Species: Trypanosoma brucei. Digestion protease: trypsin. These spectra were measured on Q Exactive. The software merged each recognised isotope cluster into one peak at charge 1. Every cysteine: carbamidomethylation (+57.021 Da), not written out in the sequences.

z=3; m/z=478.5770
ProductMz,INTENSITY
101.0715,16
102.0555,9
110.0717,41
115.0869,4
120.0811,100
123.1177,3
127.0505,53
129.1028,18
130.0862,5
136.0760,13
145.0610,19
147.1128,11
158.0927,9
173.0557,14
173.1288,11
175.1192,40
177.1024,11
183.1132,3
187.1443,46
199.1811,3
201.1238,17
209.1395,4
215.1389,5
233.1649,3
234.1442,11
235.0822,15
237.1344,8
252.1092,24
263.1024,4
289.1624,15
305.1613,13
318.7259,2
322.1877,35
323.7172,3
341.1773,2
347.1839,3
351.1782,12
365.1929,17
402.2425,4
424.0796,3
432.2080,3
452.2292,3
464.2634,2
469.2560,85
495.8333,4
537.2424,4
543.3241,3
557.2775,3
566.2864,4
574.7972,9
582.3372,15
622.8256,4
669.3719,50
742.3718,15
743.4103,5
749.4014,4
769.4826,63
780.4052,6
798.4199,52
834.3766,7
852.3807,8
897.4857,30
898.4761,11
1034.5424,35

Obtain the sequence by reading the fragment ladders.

Charge 3+ and m/z 478.5770 put the neutral mass of the precursor at 1432.709 Da.

The y-ion series, read from the C-terminus, with a start of 19.018 (water plus a proton):
y1 175.1192: +156.1014 = R
y2 322.1877: +147.0685 = F
y3 469.2560: +147.0683 = F
y4 582.3372: +113.0812 = L/I
y5 669.3719: +87.0347 = S
y6 798.4199: +129.0480 = E
y7 897.4857: +99.0658 = V
y8 1034.5424: +137.0567 = H
How far from the last y ion to MH+? 399.17 = an unread stretch

b ladder, read from the N-terminal end, beginning with a proton (1.007):
b2 173.0557: +172.0484 = maybe D + G; order not shown
b? 537.2424: +364.1867 = an unread stretch
b? 852.3807: +315.1383 = maybe E + W; order not shown

Between the cleavages of b 173.0557 and y 1034.5424, by the precursor mass: 227.13 = maybe A + R, or L/I + N, or Q + V; order not shown

Combined: [172.0484 Da][227.13 Da]HVESLFFR. These steps give only the mass of each gap. Leu and Ile weigh the same, so both are written L.

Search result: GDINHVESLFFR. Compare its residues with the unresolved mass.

- GD: calculated 172.048, observed 172.0484
- IN: calculated 227.127, observed 227.13
The peptide's calculated mass is 1432.710 Da.

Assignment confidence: 0.99
What each peak is: 175.1192 is y1; 322.1877 is y2; 469.2560 is y3; 582.3372 is y4; 669.3719 is y5; 798.4199 is y6; 897.4857 is y7; 1034.5424 is y8; 574.7972 is y9++; 173.0557 is b2; 537.2424 is b5; 852.3807 is b8; 158.0927 is y1-NH3; 305.1613 is y2-NH3; 452.2292 is y3-NH3; 780.4052 is y6-H2O; 566.2864 is y9-NH3++; 622.8256 is y10-NH3++; 834.3766 is b8-H2O; 145.0610 is a2; 173.1288 is int. SL-CO; 183.1132 is int. SL-H2O; 201.1238 is int. SL; 209.1395 is int. HV-CO; 237.1344 is int. HV; 252.1092 is int. NH; 351.1782 is int. NHV; 365.1929 is int. INH; 464.2634 is int. INHV; 102.0555 is imm(E); 110.0717 is imm(H); 120.0811 is imm(F)